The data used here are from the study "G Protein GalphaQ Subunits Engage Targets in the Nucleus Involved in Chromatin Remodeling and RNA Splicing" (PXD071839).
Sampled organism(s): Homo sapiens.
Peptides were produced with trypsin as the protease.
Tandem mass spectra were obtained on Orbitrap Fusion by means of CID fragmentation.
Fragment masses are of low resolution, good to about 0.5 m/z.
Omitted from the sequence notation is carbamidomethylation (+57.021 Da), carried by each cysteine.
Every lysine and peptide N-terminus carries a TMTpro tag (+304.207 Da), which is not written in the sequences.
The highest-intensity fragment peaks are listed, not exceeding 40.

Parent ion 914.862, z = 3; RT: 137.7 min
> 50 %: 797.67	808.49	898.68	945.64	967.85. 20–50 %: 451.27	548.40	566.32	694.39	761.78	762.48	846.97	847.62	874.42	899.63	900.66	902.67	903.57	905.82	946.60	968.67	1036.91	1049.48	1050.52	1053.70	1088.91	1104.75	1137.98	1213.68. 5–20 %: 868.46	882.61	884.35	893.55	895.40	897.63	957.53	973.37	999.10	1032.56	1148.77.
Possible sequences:
#1 LGGLTQAPGNPVLAVQINQDK selected as M+1	very low
#2 LGGLTQAPGN[Deamidated]PVLAVQINQDK	very low
Peak annotations for the leading candidate: 967.85 = b17^2, 797.67 = b14^2, 945.64 = b7, 808.49 = y4, 1088.91 = b19^2, 1049.48 = y6, 451.27 = y1, 1213.68 = b10, 946.60 = b7 M+1, 761.78 = b13^2, 566.32 = y2, 846.97 = b15^2, 1050.52 = y6 M+1, 874.42 = b6, 548.40 = y2-H2O, 694.39 = y3, 1148.77 = y7, 1032.56 = y6-NH3